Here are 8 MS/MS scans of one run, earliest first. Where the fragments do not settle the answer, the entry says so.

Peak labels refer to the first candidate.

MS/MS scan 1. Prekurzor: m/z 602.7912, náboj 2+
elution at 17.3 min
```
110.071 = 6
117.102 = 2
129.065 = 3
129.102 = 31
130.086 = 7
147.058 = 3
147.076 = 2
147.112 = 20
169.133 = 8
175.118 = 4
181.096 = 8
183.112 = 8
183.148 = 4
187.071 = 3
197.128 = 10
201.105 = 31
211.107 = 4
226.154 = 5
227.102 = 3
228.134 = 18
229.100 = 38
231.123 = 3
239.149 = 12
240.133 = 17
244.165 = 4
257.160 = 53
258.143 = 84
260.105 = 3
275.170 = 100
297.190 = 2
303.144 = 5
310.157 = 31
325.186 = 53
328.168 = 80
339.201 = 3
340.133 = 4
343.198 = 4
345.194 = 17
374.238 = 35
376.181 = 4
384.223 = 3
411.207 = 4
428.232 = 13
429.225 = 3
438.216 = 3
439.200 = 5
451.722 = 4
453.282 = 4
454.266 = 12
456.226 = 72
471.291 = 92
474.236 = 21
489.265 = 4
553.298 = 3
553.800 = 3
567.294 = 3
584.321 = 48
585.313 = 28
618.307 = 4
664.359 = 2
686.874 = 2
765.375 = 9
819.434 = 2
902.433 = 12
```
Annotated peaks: y1 +K = 147.112 | y4 +GGD = 376.181 | y5 +L = 489.265 | y6 +E = 618.307 | y7 +F = 765.375 | y8 +H = 902.433 | y8++ = 451.722 | b2 +C[+71.0371]K = 303.144 | y1-H2O = 129.102 | y1-NH3 = 130.086 | a1 = 147.058 | imm(H) = 110.071
Possible sequences:
- C[+71.0371]KHFELGGDK (90%)

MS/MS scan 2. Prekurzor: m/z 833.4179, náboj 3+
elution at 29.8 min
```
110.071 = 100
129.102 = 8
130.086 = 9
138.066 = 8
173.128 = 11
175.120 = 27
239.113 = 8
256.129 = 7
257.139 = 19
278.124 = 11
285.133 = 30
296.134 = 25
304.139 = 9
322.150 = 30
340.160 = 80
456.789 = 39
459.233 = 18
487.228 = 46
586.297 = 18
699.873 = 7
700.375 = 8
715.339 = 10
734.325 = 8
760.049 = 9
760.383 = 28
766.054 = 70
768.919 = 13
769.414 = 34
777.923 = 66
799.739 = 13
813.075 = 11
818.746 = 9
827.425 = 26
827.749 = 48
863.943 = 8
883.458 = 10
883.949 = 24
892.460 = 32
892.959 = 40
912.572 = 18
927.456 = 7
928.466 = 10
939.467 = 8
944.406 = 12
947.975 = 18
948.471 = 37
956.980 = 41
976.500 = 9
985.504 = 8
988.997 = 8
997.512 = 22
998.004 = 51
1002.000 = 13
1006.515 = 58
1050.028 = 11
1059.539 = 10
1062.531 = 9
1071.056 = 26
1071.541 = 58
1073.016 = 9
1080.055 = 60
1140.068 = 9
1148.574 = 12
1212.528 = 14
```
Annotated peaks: y1 +R = 175.120 | y7 = 912.572 | y7++ = 456.789 | y13++ = 777.923 | y15++ +GD = 863.943 | y16++ +G = 892.460 | y17++ +E = 956.980 | y18++ +V = 1006.515 | y19++ +F = 1080.055 | y20++ +H = 1148.574 | y20+++ = 766.054 | y21+++ +T = 799.739 | b3 +TTH = 340.160 | b4 +F = 487.228 | b5 +V = 586.297 | b6 +E = 715.339 | b9 +GGD = 944.406 | y13-H2O++ = 768.919 | y13-NH3++ = 769.414 | y16-H2O++ = 883.458 | y16-NH3++ = 883.949 | y17-H2O++ = 947.975 | y17-NH3++ = 948.471 | y18-H2O++ = 997.512 | y18-NH3++ = 998.004 | y19-NH3++ = 1071.541 | y20-NH3++ = 1140.068 | b3-H2O = 322.150 | a4 = 459.233 | p-NH3+++ = 827.749 | int(TH) = 239.113 | int(HF-CO) = 257.139 | int(HF) = 285.133 | imm(H) = 110.071 | y16++ M+1 = 892.959
Possible sequences:
- TTHFVEGGDAGNREDQINRLIR (90%)

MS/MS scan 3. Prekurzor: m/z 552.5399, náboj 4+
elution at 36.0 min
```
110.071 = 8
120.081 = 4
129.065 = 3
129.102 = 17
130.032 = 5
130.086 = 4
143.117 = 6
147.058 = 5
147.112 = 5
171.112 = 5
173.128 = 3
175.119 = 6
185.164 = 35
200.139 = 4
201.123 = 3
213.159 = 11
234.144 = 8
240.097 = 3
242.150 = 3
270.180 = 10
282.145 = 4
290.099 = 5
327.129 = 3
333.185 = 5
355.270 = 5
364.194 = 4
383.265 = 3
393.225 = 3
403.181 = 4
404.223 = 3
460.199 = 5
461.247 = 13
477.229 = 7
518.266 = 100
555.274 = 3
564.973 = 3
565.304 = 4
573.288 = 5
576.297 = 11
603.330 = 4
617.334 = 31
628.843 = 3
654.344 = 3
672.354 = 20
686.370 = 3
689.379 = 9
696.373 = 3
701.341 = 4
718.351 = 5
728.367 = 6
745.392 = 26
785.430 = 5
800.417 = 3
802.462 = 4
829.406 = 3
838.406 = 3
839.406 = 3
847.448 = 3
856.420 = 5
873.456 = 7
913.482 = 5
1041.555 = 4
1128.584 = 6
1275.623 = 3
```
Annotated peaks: y1 +K = 147.112 | y2 +S = 234.144 | y4 +NE = 477.229 | y5 +V = 576.297 | y6 +L = 689.379 | y7 +I = 802.462 | y10 +PDN = 1128.584 | y11++ +K = 628.843 | y1-H2O = 129.102 | y1-NH3 = 130.086 | y4-NH3 = 460.199 | y6-NH3 = 672.354 | y7-NH3 = 785.430 | y7-NH3++ = 393.225 | a1 = 147.058 | int(PDN) = 327.129 | imm(H) = 110.071
Possible sequences:
- C[+71.0371]NILHADIKPDNILVNESK (90%)

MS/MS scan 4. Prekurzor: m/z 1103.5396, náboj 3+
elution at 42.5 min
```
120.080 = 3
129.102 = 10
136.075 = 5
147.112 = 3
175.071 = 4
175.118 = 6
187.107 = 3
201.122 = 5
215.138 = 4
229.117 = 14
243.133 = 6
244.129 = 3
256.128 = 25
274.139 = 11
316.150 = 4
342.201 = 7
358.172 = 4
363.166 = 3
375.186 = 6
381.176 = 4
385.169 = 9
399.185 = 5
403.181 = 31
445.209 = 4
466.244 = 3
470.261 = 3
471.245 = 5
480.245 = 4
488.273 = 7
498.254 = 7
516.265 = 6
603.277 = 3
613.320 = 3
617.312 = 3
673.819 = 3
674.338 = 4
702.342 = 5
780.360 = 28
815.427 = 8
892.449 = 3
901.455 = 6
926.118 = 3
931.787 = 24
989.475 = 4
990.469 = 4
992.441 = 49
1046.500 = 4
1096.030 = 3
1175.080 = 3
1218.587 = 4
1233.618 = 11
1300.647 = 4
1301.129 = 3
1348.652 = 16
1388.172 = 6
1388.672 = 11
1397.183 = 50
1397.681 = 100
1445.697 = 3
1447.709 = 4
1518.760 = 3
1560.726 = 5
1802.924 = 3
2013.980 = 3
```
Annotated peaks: y1 +R = 175.118 | y3 +YQ = 466.244 | y6 +GQE = 780.360 | y8 +PD = 992.441 | y10 +KL = 1233.618 | y10++ = 617.312 | y11 +D = 1348.652 | y12 +V = 1447.709 | y13 +A = 1518.760 | y18++ = 1046.500 | y19++ +V = 1096.030 | y21++ +GT = 1175.080 | y22++ +S = 1218.587 | y25++ +PPY = 1397.183 | b2 +SS = 175.071 | b3 +V = 274.139 | b4 +E = 403.181 | b5 +L = 516.265 | b6 +P = 613.320 | y25-H2O++ = 1388.172 | y25-NH3++ = 1388.672 | b3-H2O = 256.128 | b4-H2O = 385.169 | b5-H2O = 498.254 | a4 = 375.186 | a5 = 488.273 | int(SV) = 187.107 | int(TV) = 201.122 | int(EL-CO) = 215.138 | int(VE) = 229.117 | int(EL) = 243.133 | int(DK) = 244.129 | int(SVE) = 316.150 | int(VEL) = 342.201 | int(PPY) = 358.172 | int(PPYS) = 445.209 | int(PPYSGT) = 603.277 | imm(Y) = 136.075 | y25++ M+1 = 1397.681
Possible sequences:
- SSVELPPYSGTVLC[+71.0371]GTQAVDKLPDGQEYQR (90%)

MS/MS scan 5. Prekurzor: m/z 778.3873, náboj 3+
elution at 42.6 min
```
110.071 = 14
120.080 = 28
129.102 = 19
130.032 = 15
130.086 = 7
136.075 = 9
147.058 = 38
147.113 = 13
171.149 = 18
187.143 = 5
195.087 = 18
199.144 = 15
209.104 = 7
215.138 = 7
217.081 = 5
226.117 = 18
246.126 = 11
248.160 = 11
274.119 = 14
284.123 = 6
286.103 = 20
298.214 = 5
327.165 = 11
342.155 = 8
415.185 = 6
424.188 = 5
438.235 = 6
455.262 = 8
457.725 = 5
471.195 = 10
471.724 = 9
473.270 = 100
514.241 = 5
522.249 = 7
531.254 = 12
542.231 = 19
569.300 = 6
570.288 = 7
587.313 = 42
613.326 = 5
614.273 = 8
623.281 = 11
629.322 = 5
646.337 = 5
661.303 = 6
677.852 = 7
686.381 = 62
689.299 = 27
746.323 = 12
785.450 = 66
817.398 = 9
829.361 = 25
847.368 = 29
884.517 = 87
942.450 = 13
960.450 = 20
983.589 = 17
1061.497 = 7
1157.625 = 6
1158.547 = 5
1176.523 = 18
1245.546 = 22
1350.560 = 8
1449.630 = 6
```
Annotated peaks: y1 +K = 147.113 | y2 +T = 248.160 | y4 +PQ = 473.270 | y5 +N = 587.313 | y6 +V = 686.381 | y7 +V = 785.450 | y8 +V = 884.517 | y9 +V = 983.589 | y10 +C[+71.0371] = 1157.625 | b2 +GH = 195.087 | b3 +F = 342.155 | b4 +E = 471.195 | b5 +A = 542.231 | b6 +F = 689.299 | b7 +G = 746.323 | b8 +T = 847.368 | b8++ = 424.188 | b9 +L = 960.450 | b10 +T = 1061.497 | b10++ = 531.254 | b11 +D = 1176.523 | b12 +C[+71.0371] = 1350.560 | b13 +V = 1449.630 | y1-H2O = 129.102 | y1-NH3 = 130.086 | y4-H2O = 455.262 | y5-H2O = 569.300 | y5-NH3 = 570.288 | b8-H2O = 829.361 | b8-H2O++ = 415.185 | b9-H2O = 942.450 | b9-H2O++ = 471.724 | b10-H2O++ = 522.249 | a5 = 514.241 | a6 = 661.303 | int(VV-CO) = 171.149 | int(TL-CO) = 187.143 | int(VV) = 199.144 | int(TL) = 215.138 | int(TD) = 217.081 | int(PQ) = 226.117 | int(C[+71.0371]V-CO) = 246.126 | int(C[+71.0371]V) = 274.119 | int(VVV) = 298.214 | int(PQT) = 327.165 | imm(H) = 110.071 | imm(F) = 120.080
Possible sequences:
- GHFEAFGTLTDC[+71.0371]VVVVNPQTK (90%)

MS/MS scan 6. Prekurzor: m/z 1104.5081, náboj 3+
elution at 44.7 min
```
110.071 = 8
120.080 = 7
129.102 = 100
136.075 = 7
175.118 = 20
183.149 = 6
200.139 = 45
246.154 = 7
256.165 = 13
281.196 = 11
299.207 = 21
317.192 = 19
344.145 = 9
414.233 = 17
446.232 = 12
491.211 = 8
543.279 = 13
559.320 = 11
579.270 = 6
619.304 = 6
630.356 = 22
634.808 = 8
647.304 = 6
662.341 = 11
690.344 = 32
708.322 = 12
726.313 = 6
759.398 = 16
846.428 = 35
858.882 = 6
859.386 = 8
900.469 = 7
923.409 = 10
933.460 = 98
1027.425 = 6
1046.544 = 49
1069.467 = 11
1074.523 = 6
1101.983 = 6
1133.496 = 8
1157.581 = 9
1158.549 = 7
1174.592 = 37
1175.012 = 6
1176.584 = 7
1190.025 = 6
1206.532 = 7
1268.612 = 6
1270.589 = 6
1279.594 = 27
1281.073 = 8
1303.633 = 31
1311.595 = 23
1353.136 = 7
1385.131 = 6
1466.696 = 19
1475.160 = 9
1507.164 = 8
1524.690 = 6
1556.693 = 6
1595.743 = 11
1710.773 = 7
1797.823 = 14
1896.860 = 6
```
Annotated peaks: y1 +R = 175.118 | y2 +A = 246.154 | y3 +A = 317.192 | y4 +E = 446.232 | y5 +L = 559.320 | y6 +A = 630.356 | y7 +E = 759.398 | y8 +S = 846.428 | y9 +S = 933.460 | y10 +L = 1046.544 | y11 +Q = 1174.592 | y12 +E = 1303.633 | y13 +Y = 1466.696 | y14 +E = 1595.743 | y15 +D = 1710.773 | y16 +S = 1797.823 | y17 +V = 1896.860 | y21++ = 1206.532 | y23++ +PL = 1311.595 | y24++ +F = 1385.131 | y26++ +DE = 1507.164 | y27++ +V = 1556.693 | b2 +AK = 200.139 | b3 +V = 299.207 | b4 +D = 414.233 | b5 +E = 543.279 | b6 +F = 690.344 | b8 +PL = 900.469 | b9 +C[+71.0371] = 1074.523 | b11 +GH = 1268.612 | b11++ = 634.808 | b12++ +M[+15.9949] = 708.322 | b15++ +VSD = 858.882 | b16++ +E = 923.409 | b18++ +YE = 1069.467 | b19++ +Q = 1133.496 | b20++ +L = 1190.025 | y11-NH3 = 1157.581 | y23-CH4SO++ = 1279.594 | y26-CH4SO++ = 1475.160 | b3-H2O = 281.196 | b27-H2O++ = 1524.690 | int(VDE) = 344.145 | int(VDEF) = 491.211 | int(PLC[+71.0371]GH) = 579.270 | imm(H) = 110.071 | imm(F) = 120.080 | imm(Y) = 136.075 | b15++ M+1 = 859.386
Possible sequences:
- AKVDEFPLC[+71.0371]GHM[+15.9949]VSDEYEQLSSEALEAAR (90%)

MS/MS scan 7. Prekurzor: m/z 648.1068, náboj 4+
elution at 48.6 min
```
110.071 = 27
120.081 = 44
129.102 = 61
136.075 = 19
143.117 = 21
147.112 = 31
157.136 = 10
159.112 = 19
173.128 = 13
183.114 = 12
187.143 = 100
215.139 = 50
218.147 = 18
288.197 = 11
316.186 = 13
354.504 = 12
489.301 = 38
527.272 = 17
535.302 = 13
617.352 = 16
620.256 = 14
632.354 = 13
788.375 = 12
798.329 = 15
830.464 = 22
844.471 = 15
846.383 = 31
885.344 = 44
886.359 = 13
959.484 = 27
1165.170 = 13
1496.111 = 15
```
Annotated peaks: y1 +K = 147.112 | y2 +A = 218.147 | y5 +GTI = 489.301 | y8 +NNL = 830.464 | b2 +TL = 215.139 | b3 +T = 316.186 | y1-H2O = 129.102 | a2 = 187.143
Possible sequences:
- TLTIVDTGIGM(ox)TKADLINNLGTIAK (45%)
- TLTLVDTGIGM(ox)TKADLINNLGTIAK (45%)

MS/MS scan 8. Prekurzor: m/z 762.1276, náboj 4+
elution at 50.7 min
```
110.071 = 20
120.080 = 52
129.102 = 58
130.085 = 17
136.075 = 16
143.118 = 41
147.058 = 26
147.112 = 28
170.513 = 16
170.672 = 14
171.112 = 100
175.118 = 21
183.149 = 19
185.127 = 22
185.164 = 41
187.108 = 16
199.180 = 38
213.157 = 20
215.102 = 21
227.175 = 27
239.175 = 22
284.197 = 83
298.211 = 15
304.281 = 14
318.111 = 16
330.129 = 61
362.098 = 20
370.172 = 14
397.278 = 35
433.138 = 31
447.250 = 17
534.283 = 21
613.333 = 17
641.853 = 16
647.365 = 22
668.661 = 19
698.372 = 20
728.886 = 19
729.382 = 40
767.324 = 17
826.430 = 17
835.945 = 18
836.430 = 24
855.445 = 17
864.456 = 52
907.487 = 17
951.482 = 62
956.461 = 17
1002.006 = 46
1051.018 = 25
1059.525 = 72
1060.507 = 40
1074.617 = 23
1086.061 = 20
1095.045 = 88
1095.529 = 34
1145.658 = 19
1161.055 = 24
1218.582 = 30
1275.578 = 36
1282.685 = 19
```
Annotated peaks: y1 +K = 147.112 | y5 = 447.250 | y6 +S = 534.283 | y7 +L = 647.365 | y11 = 1074.617 | y12 +A = 1145.658 | y13++ +H = 641.853 | y14++ +C[+71.0371] = 728.886 | y16++ +TI = 835.945 | y17++ +G = 864.456 | y18++ +C[+71.0371] = 951.482 | y19++ +T = 1002.006 | y20++ +D = 1059.525 | y21++ +A = 1095.045 | y24++ +DDM = 1275.578 | b2 +VA = 171.112 | b3 +I = 284.197 | b4 +L = 397.278 | y1-H2O = 129.102 | y1-NH3 = 130.085 | y17-H2O++ = 855.445 | y20-NH3++ = 1051.018 | a2 = 143.118 | int(AI) = 185.127 | int(LV-CO) = 185.164 | int(VD-CO) = 187.108 | int(IL-CO) = 199.180 | int(LV) = 213.157 | int(VD) = 215.102 | int(IL) = 227.175 | int(AIL) = 298.211 | int(DMA) = 318.111 | int(VDD) = 330.129 | int(DDM) = 362.098 | int(DDMA) = 433.138 | imm(H) = 110.071
Possible sequences:
- VAILVDDMADTC[+71.0371]GTIC[+71.0371]HAADKLLSAGATK (90%)

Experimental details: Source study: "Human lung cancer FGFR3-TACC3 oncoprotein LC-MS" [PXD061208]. The sample was prepared from Homo sapiens. Sample conditions: strain: A549; material: cell lysate immunoprecipitate; genotype: FGFR3 overexpression; extract: anti-FLAG immunoprecipitation. Protease for the digest: trypsin. Spectra from Orbitrap Exploris 480, fragmentation method HCD.